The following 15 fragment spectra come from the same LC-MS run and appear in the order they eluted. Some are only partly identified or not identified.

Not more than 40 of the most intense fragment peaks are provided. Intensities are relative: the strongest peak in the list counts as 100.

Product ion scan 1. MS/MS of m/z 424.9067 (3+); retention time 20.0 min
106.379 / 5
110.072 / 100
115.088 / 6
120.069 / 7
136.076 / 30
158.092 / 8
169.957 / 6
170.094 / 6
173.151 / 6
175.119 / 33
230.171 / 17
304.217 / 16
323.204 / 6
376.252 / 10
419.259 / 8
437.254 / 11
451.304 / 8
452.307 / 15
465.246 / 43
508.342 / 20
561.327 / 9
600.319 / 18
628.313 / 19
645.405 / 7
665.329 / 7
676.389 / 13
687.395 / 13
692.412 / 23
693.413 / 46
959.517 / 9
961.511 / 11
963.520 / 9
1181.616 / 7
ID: none found

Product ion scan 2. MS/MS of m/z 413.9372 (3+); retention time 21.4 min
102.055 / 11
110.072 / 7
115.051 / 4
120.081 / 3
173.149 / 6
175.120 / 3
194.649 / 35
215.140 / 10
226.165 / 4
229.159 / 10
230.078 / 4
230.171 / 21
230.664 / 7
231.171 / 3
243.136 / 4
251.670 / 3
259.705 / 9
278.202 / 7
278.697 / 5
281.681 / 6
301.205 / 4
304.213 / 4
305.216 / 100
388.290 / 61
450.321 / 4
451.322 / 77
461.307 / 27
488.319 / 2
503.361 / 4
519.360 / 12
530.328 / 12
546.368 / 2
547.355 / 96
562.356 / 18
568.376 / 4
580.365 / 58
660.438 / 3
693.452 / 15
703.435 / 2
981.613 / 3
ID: unidentified

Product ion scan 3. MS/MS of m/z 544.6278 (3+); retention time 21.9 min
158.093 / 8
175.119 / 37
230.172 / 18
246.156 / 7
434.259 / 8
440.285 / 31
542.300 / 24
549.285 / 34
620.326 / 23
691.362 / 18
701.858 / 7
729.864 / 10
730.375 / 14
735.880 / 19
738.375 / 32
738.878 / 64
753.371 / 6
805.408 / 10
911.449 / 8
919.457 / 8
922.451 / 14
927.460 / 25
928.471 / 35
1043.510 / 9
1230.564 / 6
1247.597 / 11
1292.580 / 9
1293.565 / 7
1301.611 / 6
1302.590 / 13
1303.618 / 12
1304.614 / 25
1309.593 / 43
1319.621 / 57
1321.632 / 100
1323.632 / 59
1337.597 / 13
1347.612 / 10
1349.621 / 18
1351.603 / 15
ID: [+304.2071]-EWQGVYYARR - 65%
Peak labels:
| m/z | ion |
|---|---|
| 158.093 | y1-17 |
| 175.119 | y1 |
| 434.259 | b1 |
| 620.326 | b2 |
| 730.375 | b3-18 |
| 805.408 | b4 |

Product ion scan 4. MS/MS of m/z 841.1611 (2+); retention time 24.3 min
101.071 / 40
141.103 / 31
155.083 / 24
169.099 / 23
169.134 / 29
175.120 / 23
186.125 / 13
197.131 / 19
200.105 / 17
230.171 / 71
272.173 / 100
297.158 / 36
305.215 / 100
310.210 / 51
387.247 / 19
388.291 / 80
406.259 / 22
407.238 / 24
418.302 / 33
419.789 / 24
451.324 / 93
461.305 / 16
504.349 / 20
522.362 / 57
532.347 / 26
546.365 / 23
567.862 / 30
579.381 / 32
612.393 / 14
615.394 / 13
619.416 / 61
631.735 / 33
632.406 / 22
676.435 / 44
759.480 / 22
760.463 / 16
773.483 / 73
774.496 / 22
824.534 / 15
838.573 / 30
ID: not identified

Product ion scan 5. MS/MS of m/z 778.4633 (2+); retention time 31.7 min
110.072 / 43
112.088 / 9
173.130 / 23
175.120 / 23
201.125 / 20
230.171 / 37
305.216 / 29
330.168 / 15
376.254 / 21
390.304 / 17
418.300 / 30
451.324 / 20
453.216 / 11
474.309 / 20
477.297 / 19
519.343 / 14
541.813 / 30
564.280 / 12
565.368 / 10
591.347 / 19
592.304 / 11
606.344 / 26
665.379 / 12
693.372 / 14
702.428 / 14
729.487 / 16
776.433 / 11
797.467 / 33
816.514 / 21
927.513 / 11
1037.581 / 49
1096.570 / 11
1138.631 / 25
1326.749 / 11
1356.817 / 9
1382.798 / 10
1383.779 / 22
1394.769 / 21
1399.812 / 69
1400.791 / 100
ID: [+304.2071]-LTPLSHEVISR - 95%
Precursor mass error: +4.2 ppm; Share of listed intensity explained: 41%; Organism: Mus musculus
Peak labels:
| m/z | ion |
|---|---|
| 110.072 | imm H |
| 112.088 | imm R-17 |
| 175.120 | y1 |
| 305.216 | tag ion |
| 390.304 | a1 |
| 418.300 | b1 |
| 474.309 | y4 |
| 477.297 | b6^2+ |
| 519.343 | b2 |
| 541.813 | b7^2+ |
| 564.280 | int(PLSHE) |
| 591.347 | b8^2+ |
| 729.487 | b4 |
| 816.514 | b5 |
| 1037.581 | y9 |
| 1138.631 | y10 |

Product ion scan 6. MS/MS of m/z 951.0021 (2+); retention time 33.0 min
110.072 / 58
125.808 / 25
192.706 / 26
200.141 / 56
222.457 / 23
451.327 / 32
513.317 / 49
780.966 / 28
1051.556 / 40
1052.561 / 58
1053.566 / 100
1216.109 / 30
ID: not identified

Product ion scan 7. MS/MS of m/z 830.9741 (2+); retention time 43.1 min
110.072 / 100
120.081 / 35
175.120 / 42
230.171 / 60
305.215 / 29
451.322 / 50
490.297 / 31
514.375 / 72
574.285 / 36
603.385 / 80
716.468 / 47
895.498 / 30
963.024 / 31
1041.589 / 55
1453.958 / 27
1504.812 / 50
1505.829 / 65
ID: unknown

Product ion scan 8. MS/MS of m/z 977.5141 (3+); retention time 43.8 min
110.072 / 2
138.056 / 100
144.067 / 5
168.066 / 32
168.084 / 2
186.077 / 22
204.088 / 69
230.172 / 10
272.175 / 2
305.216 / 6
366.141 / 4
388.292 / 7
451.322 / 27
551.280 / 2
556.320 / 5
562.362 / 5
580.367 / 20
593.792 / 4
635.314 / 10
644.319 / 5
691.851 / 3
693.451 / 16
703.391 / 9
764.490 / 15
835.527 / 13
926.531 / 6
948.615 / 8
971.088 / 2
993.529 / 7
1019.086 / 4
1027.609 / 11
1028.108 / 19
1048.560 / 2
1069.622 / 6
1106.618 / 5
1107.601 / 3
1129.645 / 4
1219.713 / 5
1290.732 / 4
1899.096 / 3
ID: none found

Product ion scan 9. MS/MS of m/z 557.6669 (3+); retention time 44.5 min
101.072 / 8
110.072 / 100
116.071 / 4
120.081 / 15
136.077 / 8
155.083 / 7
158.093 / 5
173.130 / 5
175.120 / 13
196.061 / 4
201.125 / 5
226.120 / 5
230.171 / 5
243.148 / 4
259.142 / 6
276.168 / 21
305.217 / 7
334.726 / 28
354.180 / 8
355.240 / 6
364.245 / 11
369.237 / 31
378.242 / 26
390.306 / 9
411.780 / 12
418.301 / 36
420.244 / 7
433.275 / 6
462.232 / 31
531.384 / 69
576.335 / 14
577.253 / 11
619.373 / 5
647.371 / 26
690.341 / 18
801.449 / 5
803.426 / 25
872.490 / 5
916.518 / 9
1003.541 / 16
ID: [+304.2071]-ILHSNGVLPGFGR - 25%
Peak labels:
| m/z | ion |
|---|---|
| 110.072 | imm H |
| 120.081 | imm F |
| 155.083 | int(PG) |
| 158.093 | y1-17 |
| 175.120 | y1 |
| 305.217 | tag ion |
| 334.726 | b3^2+ |
| 369.237 | b4-18^2+ |
| 378.242 | b4^2+ |
| 390.306 | a1 |
| 418.301 | b1 |
| 531.384 | b2 |
| 1003.541 | y10 |

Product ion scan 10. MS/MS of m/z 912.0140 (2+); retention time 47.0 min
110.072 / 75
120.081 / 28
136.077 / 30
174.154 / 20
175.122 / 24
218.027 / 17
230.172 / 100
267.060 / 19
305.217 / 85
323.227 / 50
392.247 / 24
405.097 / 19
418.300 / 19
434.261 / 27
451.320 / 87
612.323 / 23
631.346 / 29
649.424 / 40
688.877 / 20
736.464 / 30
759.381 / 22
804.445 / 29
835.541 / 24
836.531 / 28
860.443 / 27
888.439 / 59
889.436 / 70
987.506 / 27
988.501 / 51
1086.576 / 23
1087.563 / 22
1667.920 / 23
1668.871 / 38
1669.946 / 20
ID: no peptide assigned

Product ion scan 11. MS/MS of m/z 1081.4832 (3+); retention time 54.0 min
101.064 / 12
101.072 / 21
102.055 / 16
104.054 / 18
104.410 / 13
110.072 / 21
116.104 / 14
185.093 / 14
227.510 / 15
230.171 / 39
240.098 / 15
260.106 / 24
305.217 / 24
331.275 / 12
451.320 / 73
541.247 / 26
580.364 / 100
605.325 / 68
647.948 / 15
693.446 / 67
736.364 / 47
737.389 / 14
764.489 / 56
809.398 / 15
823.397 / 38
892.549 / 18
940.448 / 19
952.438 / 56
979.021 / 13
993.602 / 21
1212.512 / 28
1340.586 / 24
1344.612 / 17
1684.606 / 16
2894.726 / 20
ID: unknown

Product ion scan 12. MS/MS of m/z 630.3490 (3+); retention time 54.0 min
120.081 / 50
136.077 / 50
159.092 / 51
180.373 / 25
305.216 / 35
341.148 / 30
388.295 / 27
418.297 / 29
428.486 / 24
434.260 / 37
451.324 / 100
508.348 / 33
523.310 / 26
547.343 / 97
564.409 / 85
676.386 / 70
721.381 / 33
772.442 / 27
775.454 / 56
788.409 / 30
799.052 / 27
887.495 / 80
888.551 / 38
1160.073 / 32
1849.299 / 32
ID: none found

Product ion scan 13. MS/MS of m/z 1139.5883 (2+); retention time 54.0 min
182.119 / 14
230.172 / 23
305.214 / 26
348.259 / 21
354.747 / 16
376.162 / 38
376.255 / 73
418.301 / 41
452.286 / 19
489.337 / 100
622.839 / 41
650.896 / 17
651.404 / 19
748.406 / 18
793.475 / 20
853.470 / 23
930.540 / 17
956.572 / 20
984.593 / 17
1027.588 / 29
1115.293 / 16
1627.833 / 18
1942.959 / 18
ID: not identified

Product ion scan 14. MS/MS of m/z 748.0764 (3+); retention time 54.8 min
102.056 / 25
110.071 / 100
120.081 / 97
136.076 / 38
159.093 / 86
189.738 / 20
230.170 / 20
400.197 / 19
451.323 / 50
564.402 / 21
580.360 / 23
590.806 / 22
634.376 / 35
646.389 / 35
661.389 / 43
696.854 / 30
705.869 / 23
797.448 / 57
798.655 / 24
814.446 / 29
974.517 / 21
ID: no reliable match

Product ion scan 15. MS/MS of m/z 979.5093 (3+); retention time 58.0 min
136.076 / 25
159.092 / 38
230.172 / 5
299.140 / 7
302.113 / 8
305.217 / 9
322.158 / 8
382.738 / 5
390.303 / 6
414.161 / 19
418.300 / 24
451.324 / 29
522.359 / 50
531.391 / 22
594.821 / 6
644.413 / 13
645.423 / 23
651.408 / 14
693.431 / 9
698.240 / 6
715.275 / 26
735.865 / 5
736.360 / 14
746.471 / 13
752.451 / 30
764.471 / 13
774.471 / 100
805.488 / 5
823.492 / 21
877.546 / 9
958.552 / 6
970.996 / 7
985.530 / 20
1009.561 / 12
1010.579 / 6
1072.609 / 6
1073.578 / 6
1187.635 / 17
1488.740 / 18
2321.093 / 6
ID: not identified

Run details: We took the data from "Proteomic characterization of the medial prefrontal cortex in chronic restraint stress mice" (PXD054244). Taxonomy: Mus musculus. The sample: material: medial prefrontal cortex. The proteins had been digested by trypsin. The spectra were recorded on Orbitrap Fusion Lumos.